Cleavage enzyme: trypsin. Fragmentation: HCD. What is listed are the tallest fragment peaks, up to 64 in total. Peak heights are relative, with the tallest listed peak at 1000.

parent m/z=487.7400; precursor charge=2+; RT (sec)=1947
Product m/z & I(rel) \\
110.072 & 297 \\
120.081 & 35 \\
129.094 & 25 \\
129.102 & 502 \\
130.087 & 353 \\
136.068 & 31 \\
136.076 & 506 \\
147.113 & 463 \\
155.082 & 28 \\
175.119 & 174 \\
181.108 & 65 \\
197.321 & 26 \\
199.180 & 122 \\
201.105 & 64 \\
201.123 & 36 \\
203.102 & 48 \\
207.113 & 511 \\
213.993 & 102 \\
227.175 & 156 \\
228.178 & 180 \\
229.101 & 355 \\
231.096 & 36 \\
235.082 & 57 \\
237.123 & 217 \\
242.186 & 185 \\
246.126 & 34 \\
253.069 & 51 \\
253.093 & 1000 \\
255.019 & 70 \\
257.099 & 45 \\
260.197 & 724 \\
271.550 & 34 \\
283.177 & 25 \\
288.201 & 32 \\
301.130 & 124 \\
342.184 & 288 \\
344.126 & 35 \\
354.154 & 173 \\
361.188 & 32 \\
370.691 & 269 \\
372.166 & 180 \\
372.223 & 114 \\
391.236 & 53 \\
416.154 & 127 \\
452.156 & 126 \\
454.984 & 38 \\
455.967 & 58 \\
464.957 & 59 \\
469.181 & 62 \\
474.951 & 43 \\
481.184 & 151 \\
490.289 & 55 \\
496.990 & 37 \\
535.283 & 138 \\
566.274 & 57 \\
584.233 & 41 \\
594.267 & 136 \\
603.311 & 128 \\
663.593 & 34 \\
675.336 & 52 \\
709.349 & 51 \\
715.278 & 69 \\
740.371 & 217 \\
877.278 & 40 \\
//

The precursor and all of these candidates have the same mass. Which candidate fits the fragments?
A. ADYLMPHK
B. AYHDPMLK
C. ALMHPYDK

B = AYHDPMLK. Matched b and y ion counts: 2 for A, 8 for B and 1 for C.

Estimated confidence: 0.95
Identified fragments: 147.113 y1, 260.197 y2, 391.236 y3, 603.311 y5, 740.371 y6, 370.691 y6(2+), 372.166 b3, 715.278 b6, 129.102 y1-H2O, 130.087 y1-NH3, 242.186 y2-H2O, 354.154 b3-H2O, 469.181 b4-H2O, 207.113 a2, 201.105 int. PM-CO, 229.101 int. PM, 253.093 int. HD, 301.130 int. YH, 342.184 int. PML, 344.126 int. DPM, 416.154 int. YHD, 481.184 int. HDPM, 110.072 immonium H, 136.076 immonium Y